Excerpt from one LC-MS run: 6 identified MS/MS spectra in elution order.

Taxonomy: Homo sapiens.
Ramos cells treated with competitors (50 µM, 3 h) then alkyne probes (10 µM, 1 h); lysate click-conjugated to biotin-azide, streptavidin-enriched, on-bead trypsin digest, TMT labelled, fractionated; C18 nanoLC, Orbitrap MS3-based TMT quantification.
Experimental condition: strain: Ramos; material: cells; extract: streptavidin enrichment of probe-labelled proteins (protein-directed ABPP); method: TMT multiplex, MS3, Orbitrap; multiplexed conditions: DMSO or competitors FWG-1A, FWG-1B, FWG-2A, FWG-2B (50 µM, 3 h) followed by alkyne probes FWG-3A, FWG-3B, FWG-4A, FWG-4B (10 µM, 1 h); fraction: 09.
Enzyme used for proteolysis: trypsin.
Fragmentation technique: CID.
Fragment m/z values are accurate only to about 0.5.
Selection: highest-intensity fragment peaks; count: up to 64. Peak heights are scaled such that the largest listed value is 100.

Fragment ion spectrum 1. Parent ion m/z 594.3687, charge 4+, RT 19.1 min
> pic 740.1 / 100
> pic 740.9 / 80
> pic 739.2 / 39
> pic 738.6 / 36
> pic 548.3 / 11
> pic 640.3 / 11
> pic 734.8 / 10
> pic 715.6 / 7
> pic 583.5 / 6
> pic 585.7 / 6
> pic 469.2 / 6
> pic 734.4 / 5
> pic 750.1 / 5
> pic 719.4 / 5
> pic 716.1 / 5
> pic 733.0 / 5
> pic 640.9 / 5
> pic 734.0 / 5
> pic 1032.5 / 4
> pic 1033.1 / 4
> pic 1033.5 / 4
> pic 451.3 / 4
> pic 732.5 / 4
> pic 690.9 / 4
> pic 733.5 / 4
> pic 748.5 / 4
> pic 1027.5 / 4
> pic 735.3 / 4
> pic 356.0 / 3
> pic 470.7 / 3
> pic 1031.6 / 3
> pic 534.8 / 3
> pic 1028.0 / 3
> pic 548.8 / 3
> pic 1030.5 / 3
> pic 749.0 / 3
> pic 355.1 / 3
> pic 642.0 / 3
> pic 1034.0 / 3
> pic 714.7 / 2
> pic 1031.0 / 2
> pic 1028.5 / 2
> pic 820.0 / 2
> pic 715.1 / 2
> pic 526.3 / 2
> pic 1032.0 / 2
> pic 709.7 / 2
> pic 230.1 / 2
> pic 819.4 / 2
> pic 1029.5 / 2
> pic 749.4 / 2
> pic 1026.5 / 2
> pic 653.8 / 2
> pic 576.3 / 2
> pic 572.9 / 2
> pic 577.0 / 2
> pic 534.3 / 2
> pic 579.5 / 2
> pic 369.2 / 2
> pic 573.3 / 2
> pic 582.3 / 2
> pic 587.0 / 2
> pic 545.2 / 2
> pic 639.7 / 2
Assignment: (+304.21)-K(+304.21)AEGTPNQGK(+304.21)K(+304.21), highly likely
Precursor error: -1.2 ppm
Interpreted peaks: 451.3 = y(1); 548.3 = b(5)²⁺; 640.3 = y(6)²⁺; 690.9 = y(7)²⁺; 719.4 = y(8)²⁺

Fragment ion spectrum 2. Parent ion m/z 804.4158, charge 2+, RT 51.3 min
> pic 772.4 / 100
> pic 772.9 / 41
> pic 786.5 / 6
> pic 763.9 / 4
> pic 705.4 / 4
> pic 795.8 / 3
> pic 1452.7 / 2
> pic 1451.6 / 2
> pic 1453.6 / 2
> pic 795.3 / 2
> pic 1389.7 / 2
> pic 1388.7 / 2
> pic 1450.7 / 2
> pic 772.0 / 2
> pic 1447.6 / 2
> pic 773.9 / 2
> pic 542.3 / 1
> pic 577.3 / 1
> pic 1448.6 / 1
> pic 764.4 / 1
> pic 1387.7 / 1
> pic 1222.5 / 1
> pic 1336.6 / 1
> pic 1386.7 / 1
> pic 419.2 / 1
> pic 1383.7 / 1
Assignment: (+304.21)-NWM(+15.99)NSLGVNPR, highly likely
Precursor error: -2.5 ppm
Interpreted peaks: 1222.5 = b(8); 1336.6 = b(9)

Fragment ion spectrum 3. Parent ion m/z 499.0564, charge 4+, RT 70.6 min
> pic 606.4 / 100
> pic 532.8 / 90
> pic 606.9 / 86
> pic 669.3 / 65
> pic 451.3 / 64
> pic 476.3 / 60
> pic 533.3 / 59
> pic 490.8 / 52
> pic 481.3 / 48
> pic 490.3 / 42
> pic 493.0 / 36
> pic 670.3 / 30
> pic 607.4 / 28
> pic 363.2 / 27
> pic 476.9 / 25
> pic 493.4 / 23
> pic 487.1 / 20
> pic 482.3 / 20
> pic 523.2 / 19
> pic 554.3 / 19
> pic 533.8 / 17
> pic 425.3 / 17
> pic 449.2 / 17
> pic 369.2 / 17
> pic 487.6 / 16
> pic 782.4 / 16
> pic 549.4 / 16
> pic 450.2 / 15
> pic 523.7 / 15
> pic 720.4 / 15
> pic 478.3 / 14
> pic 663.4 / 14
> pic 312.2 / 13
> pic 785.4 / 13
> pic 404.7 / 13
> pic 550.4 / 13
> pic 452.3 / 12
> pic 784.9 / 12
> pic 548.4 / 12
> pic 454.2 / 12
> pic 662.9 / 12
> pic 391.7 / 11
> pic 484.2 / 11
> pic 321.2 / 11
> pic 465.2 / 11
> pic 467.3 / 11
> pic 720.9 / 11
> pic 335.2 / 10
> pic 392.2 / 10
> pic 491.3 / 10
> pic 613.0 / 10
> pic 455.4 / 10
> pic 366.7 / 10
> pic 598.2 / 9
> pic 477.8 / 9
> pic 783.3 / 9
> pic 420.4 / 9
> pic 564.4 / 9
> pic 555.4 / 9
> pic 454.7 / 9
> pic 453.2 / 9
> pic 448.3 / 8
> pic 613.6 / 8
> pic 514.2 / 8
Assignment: (+304.21)-K(+304.21)TILFIDEIHR, almost certain
Precursor error: -2.6 ppm
Interpreted peaks: 312.2 = y(2); 335.2 = y(5)²⁺; 391.7 = y(6)²⁺; 425.3 = y(3); 465.2 = y(7)²⁺; 476.3 = b(3)²⁺; 532.8 = b(4)²⁺; 554.3 = y(4); 555.4 = y(4) 13C; 606.4 = b(5)²⁺; 669.3 = y(5); 670.3 = y(5) 13C; 782.4 = y(6); 783.3 = y(6) 13C

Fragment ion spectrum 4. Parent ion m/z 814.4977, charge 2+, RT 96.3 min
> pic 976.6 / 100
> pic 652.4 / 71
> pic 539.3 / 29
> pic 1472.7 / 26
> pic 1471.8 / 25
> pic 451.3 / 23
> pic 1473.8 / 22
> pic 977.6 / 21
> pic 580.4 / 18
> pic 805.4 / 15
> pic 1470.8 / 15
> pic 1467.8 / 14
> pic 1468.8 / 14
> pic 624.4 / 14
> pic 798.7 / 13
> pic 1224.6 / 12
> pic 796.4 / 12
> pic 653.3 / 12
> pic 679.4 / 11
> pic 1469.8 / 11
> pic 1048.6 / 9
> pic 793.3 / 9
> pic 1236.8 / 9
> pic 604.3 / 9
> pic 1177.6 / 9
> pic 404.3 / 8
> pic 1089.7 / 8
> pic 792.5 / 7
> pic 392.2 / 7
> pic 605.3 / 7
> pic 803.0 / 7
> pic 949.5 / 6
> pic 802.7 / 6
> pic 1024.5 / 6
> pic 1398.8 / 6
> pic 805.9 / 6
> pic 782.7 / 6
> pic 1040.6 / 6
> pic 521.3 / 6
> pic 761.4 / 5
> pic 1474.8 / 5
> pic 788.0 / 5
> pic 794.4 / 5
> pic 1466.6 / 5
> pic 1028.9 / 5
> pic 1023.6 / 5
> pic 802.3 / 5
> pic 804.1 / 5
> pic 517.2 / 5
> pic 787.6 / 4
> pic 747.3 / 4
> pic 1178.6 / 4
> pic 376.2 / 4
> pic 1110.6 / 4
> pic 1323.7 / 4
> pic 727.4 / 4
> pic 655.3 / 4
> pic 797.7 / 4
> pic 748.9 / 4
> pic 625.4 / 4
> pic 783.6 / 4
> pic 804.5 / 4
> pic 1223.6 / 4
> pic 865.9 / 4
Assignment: (+304.21)-SFIPSLVEK(+304.21), almost certain
Precursor error: -2.1 ppm
Interpreted peaks: 392.2 = b(1); 451.3 = y(1); 521.3 = b(2)-H2O; 539.3 = b(2); 580.4 = y(2); 624.4 = a(3); 652.4 = b(3); 653.3 = b(3) 13C; 679.4 = y(3); 792.5 = y(4); 805.4 = prec-H2O²⁺; 949.5 = b(6); 976.6 = y(6); 977.6 = y(6) 13C; 1048.6 = b(7); 1089.7 = y(7); 1177.6 = b(8); 1178.6 = b(8) 13C; 1236.8 = y(8)

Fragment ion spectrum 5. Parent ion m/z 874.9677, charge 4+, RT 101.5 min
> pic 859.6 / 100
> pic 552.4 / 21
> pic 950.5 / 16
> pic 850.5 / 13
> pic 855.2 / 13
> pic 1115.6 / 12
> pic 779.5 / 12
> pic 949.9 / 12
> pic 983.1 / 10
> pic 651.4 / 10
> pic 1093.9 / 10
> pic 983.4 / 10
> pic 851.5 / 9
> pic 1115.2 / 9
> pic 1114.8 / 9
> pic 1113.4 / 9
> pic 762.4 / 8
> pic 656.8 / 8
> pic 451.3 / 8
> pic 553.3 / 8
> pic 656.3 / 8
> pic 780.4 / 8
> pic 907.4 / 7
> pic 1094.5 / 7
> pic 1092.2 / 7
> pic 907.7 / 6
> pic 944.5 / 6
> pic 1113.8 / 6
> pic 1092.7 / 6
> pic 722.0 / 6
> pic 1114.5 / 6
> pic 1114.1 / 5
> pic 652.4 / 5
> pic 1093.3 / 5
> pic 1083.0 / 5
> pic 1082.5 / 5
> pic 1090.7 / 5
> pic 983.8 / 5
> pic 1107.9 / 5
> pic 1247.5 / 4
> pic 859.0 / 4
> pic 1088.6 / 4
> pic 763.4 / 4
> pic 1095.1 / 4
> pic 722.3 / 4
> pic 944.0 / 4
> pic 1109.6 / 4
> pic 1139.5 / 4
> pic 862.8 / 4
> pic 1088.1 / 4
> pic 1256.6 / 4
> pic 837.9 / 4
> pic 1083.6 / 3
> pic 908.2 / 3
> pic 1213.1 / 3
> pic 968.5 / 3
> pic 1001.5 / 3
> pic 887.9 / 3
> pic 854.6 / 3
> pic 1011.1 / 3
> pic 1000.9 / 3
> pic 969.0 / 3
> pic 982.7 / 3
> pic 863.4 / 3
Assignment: (+304.21)-EENK(+304.21)SDM(+15.99)NTVLNYIFSHAQVTK(+304.21), almost certain
Precursor error: -2.1 ppm
Interpreted peaks: 451.3 = y(1); 552.4 = y(2); 553.3 = y(2) 13C; 651.4 = y(3); 652.4 = y(3) 13C; 779.5 = y(4); 780.4 = y(4) 13C; 850.5 = y(5); 851.5 = y(5) 13C; 1093.9 = y(16)²⁺; 1109.6 = b(4)

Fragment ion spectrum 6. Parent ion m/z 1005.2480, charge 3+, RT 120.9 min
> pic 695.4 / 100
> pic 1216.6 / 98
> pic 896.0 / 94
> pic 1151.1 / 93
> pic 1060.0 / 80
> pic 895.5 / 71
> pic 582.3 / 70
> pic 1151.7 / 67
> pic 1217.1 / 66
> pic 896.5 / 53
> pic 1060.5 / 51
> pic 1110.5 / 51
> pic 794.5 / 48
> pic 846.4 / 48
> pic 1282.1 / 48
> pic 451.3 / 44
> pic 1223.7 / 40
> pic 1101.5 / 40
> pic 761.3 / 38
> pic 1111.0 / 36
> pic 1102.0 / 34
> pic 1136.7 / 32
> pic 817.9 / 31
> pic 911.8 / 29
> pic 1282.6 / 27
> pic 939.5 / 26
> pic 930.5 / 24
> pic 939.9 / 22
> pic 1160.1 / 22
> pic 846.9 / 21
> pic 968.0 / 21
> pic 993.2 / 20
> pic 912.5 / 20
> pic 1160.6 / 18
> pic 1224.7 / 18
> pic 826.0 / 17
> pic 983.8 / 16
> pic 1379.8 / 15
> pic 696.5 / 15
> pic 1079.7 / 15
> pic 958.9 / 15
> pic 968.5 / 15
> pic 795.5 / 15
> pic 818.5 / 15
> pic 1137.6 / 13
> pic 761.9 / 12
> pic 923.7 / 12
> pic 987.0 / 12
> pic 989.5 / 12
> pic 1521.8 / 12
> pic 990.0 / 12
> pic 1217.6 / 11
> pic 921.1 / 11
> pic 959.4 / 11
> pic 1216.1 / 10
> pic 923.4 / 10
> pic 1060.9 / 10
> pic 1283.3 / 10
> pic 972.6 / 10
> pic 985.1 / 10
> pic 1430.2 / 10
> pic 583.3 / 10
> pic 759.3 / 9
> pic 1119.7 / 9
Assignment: (+304.21)-K(+304.21)GEPVSAEDLGVSGALTVLMK(+304.21), almost certain
Precursor error: -4.3 ppm
Interpreted peaks: 451.3 = y(1); 582.3 = y(2); 583.3 = y(2) 13C; 695.4 = y(3); 696.5 = y(3) 13C; 761.3 = b(9)²⁺; 794.5 = y(4) or b(2); 817.9 = b(10)²⁺; 846.4 = b(11)²⁺; 895.5 = y(5); 896.0 = b(12)²⁺; 923.7 = b(3); 930.5 = b(13)-H2O²⁺; 968.0 = b(14)²⁺; 1060.0 = b(16)²⁺; 1079.7 = y(7); 1110.5 = y(19)²⁺ or b(17)²⁺; 1119.7 = b(5); 1136.7 = y(8); 1137.6 = y(8) 13C; 1151.1 = b(18)-H2O²⁺; 1160.1 = b(18)²⁺; 1216.6 = b(19)²⁺; 1223.7 = y(9); 1224.7 = y(9) 13C; 1282.1 = b(20)²⁺; 1379.8 = y(11); 1521.8 = b(9)